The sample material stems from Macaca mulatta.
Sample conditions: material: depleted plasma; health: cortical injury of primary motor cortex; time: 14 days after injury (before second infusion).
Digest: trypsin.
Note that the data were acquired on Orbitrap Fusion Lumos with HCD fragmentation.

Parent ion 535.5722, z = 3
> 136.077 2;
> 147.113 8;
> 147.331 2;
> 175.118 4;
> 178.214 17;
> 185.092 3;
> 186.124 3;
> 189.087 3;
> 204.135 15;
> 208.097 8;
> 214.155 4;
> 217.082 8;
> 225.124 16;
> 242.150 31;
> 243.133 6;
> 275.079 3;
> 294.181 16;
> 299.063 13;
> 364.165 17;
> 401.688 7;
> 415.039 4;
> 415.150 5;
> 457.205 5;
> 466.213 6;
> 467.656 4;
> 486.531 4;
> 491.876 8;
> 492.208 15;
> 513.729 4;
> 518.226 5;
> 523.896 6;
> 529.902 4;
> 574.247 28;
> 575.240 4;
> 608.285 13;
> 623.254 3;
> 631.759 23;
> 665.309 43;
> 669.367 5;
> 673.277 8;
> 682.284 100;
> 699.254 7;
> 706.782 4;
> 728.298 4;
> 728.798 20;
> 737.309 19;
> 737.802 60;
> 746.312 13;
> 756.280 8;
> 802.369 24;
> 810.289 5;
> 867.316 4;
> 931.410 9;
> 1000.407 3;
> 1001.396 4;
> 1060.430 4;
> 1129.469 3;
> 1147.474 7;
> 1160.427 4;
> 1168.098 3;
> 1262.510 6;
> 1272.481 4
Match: IQTDSEEHGPFC(+57.02)GK, probability 99%
PTMs: carbamidomethylation on C12 | Chemical formula: C67H101N19O25S | Error: +0.7 ppm | Backbone bonds with an ion: 11 of 13
Peak annotations:
* 147.113 = y1
* 204.135 = y2
* 364.165 = y3
* 608.285 = y5
* 665.309 = y6
* 802.369 = y7
* 401.688 = y7^2
* 931.410 = y8
* 466.213 = y8^2
* 1147.474 = y10
* 574.247 = y10^2
* 1262.510 = y11
* 631.759 = y11^2
* 682.284 = y12^2
* 746.312 = y13^2
* 242.150 = b2
* 186.124 = y2-H2O
* 457.205 = y8-H2O^2
* 1129.469 = y10-H2O
* 673.277 = y12-H2O^2
* 737.309 = y13-H2O^2
* 737.802 = y13-NH3^2
* 225.124 = b2-NH3
* 214.155 = a2
* 529.902 = parent-NH3^3
* 189.087 = int. TD-CO
* 217.082 = int. TD